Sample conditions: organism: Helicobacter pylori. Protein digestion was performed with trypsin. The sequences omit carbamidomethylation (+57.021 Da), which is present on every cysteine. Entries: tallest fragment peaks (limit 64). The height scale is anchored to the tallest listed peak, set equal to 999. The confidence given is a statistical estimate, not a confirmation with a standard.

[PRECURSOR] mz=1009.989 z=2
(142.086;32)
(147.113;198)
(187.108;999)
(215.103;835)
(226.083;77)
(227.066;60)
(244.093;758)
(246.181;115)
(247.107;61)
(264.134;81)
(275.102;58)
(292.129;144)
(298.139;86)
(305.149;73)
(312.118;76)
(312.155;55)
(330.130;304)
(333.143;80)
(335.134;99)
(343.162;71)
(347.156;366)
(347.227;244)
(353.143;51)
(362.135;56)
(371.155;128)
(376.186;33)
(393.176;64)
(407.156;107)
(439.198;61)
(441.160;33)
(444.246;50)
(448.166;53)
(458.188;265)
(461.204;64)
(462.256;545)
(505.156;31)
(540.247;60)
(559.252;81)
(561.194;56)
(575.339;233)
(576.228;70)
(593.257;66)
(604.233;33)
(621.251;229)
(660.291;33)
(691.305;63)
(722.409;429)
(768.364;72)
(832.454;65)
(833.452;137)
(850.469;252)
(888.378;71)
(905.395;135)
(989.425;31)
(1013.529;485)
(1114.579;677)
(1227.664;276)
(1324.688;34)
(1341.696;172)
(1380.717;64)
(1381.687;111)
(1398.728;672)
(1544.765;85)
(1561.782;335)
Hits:
* DVDQYGNLTYQFIDTVK (near certain, 99%)
Modifications: none | Formula: C91H135N21O31 | Calculated mass: 2017.9633 Da | Cleavages seen: 15 of 16 | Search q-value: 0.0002 | Order not fixed by the main ion series: D1-V2
Ion assignments:
147.113: y1
187.108: a2
215.103: b2
244.093: DQ internal
246.181: y2
264.134: QY-CO internal
292.129: QY internal
312.118: b3-H2O
330.130: b3
335.134: YGN internal
343.162: VDQ internal
347.227: y3
376.186: FID internal
393.176: TYQ internal
407.156: DQY internal
439.198: YQF internal
441.160: b4-NH3
444.246: y4-H2O
458.188: b4
462.256: y4
540.247: TYQF internal
575.339: y5
593.257: a5
621.251: b5
722.409: y6
832.454: y7-H2O
850.469: y7
888.378: b8-NH3
905.395: b8
989.425: b9-NH3
1013.529: y8
1114.579: y9
1227.664: y10
1324.688: y11-NH3
1341.696: y11
1380.717: y12-H2O
1381.687: y12-NH3
1398.728: y12
1544.765: y13-NH3
1561.782: y13